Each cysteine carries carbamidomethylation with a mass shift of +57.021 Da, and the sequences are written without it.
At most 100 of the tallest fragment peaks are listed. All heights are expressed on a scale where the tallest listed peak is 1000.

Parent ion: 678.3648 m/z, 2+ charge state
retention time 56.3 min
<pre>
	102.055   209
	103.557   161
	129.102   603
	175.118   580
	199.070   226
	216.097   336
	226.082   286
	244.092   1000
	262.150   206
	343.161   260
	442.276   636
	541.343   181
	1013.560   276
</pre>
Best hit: NEVEETIVPVAR
Match confidence: probable, 90%
Not ruled out: none found
PTMs: none
Formula: C58H98N16O21
Monoisotopic mass: 1354.7092 Da
Precursor mass error: +4.3 ppm
Backbone bonds with an ion: 5 of 11
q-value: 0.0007
Measured neutral mass: 1354.715 Da
Assigned peaks:
102.055 imm(E)
175.118 y1
216.097 a2
226.082 b2-H2O
244.092 b2
343.161 b3
442.276 y4
541.343 y5
1013.560 y9

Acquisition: Sample species: Microbacterium sp. LEw-1055. Conditions of this sample: strain: Viu22. Protease for the digest: trypsin. Measured on Q Exactive HF.